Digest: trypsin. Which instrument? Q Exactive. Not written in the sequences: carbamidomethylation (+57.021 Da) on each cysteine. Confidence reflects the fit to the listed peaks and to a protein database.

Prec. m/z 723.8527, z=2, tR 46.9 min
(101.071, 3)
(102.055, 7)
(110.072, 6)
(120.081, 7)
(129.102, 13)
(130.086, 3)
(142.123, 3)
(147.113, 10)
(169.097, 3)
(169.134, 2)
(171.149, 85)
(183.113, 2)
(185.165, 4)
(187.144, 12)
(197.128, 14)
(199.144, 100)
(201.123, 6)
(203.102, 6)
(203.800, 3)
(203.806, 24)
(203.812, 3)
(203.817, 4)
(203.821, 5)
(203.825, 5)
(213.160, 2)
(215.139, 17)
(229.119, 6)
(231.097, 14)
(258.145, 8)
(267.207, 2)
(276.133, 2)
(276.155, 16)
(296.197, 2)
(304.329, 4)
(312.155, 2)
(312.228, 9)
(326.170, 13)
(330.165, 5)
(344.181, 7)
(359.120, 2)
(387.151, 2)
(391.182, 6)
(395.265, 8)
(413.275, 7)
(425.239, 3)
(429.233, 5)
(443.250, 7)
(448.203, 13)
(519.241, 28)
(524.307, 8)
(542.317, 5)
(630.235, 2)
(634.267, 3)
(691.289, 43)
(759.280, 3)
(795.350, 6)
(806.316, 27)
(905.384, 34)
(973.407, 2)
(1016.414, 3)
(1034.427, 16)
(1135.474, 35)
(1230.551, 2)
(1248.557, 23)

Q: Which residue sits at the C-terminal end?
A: Lysine, i.e. K.

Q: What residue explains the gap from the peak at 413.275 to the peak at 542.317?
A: For a gap of 129.042, the match is glutamate (E), with residue mass 129.043.

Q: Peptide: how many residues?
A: It contains 14 residues.

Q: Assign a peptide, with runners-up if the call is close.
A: VVITEVN[+0.9840]GDAGDEK
Est. probability: 99%

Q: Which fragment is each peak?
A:
  147.113 y1
  276.155 y2
  391.182 y3
  448.203 y4
  519.241 y5
  634.267 y6
  691.289 y7
  806.316 y8
  905.384 y9
  1034.427 y10
  1135.474 y11
  1248.557 y12
  199.144 b2
  312.228 b3
  413.275 b4
  542.317 b5
  129.102 y1-H2O
  130.086 y1-NH3
  258.145 y2-H2O
  1016.414 y10-H2O
  1230.551 y12-H2O
  395.265 b4-H2O
  524.307 b5-H2O
  171.149 a2
  185.165 int(VI-CO)
  187.144 int(IT-CO)
  197.128 int(IT-H2O)
  201.123 int(EV-CO)
  203.102 int(TE-CO)
  213.160 int(VI)
  215.139 int(IT)
  229.119 int(EV)
  231.097 int(TE)
  312.155 int(TEV-H2O)
  326.170 int(ITE-H2O)
  330.165 int(TEV)
  344.181 int(ITE)
  359.120 int(N[+0.9840]GDA)
  387.151 int(VN[+0.9840]GD)
  443.250 int(VITE)
  102.055 E immonium

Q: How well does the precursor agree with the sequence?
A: The mass error is +1.6 ppm, as the calculated m/z is 723.8516.